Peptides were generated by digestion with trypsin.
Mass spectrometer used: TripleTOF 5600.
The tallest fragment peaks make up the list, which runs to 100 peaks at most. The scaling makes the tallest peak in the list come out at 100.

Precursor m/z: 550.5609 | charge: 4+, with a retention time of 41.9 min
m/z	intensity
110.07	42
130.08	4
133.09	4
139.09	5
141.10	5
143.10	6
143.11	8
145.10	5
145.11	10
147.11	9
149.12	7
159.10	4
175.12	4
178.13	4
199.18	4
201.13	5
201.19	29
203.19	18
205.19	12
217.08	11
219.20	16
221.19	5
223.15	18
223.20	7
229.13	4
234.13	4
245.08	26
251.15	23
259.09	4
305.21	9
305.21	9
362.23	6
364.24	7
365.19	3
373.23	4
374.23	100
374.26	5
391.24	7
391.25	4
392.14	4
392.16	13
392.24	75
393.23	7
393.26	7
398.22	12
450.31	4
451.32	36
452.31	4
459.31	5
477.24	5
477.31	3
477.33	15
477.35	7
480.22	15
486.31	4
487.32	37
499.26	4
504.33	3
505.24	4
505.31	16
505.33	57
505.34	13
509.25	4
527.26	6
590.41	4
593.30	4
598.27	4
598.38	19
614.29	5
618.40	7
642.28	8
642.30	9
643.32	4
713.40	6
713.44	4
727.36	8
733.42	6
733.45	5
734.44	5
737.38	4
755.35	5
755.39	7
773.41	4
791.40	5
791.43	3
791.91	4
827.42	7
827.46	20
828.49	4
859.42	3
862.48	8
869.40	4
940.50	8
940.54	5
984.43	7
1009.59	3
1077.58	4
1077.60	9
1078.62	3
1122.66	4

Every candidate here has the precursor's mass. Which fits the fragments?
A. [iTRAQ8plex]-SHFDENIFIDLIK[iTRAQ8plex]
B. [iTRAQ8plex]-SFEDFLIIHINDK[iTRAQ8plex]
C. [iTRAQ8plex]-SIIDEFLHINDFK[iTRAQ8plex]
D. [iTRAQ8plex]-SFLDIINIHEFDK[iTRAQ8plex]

(C)
Ion types: b and y; matched: 3 for A, 2 for B, 11 for C and 3 for D.

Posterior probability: 99%
Ion assignments: {"451.32": "y1", "598.38": "y2", "713.40": "y3", "827.46": "y4", "940.54": "y5", "1077.60": "y6", "791.43": "y10++", "392.24": "b1", "505.33": "b2", "733.45": "b4", "862.48": "b5", "487.32": "b2-H2O", "477.33": "a2", "590.41": "a3", "365.19": "int HIN", "527.26": "int EFLH", "110.07": "immonium H", "305.21": "intact tag"}